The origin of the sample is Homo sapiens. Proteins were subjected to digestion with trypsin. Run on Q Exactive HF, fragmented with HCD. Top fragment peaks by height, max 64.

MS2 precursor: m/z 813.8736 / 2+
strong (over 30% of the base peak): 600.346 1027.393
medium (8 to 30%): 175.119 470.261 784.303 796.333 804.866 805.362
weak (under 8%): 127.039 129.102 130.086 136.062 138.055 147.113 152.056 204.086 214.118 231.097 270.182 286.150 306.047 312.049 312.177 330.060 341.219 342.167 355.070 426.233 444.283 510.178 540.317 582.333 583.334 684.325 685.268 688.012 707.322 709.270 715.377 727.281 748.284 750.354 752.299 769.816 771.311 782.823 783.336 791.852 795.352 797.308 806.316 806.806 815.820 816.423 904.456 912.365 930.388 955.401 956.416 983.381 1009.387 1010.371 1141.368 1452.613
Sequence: not identified